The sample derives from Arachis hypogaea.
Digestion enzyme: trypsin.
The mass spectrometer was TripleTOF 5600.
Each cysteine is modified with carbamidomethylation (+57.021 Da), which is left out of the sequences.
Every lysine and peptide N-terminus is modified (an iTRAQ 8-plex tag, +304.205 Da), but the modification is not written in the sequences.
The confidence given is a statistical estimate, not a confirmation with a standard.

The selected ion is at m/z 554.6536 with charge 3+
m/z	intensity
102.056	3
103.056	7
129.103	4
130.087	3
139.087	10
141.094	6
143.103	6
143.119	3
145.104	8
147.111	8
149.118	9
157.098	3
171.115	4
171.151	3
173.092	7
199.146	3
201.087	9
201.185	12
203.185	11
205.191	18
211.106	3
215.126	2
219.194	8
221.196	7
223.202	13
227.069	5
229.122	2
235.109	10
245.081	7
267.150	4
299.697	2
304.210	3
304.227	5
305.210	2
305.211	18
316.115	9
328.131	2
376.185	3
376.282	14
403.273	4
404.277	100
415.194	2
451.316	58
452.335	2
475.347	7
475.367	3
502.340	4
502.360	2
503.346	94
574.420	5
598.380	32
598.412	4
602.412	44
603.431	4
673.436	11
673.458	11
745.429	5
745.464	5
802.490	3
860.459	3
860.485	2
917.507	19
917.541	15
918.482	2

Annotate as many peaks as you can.
m/z 451.32: y1 +K
m/z 598.38: y2 +F
m/z 299.70: y2++
m/z 745.46: y3 +F
m/z 860.49: y4 +D
m/z 404.28: b1 +V
m/z 503.35: b2 +V
m/z 602.41: b3 +V
m/z 673.46: b4 +A
m/z 802.49: b5 +E
m/z 917.54: b6 +D
m/z 376.28: a1
m/z 475.35: a2
m/z 574.42: a3
m/z 173.09: internal-AE-CO
m/z 201.09: internal-AE
m/z 102.06: imm(E)
m/z 305.21: tag ion

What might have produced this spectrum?
VVVAEDFFK - 0.99